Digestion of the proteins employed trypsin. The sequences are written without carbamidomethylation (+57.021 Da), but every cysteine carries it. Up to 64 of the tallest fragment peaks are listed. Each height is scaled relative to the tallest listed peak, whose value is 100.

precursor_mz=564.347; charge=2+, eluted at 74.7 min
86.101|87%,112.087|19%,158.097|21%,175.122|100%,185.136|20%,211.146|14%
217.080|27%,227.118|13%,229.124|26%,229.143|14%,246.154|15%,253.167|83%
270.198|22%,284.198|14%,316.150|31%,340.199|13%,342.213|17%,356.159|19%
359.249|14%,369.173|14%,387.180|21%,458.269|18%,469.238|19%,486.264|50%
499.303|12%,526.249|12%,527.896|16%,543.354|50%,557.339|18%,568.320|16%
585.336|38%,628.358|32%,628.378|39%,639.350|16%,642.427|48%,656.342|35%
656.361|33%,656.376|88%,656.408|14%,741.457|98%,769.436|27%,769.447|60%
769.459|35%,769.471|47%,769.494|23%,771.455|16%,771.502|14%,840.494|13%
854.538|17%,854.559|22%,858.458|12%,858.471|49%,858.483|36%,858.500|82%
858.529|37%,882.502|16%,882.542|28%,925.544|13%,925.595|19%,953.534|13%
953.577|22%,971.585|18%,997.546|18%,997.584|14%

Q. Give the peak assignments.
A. 175.122 [y1+ +R], 246.154 [y2+ +A], 543.354 [y5+ +ALI], 642.427 [y6+ +V], 858.500 [y8+ +SE], 486.264 [b4+], 585.336 [b5+ +V], 656.376 [b6+ +A], 769.459 [b7+ +L], 882.542 [b8+ +I], 953.577 [b9+ +A], 342.213 [y3-NH3+], 840.494 [y8-H2O+], 997.584 [y9-NH3+], 499.303 [y9-NH3++], 253.167 [b2-NH3+], 340.199 [b3-NH3+], 469.238 [b4-NH3+], 568.320 [b5-NH3+], 639.350 [b6-NH3+], 458.269 [a4+], 557.339 [a5+], 628.378 [a6+], 741.457 [a7+], 284.198 [internal-VAL], 316.150 [internal-SEV], 112.087 [imm. R-NH3]

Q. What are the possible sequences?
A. LRSEVALIAR
P(correct): 99%

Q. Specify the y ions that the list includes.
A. y1, y2, y5, y6 and y8.

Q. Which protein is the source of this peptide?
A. Aspartate--tRNA(Asp/Asn) ligase (aspS, A0A2T6SKF6, Helicobacter pylori), residues 140 to 149.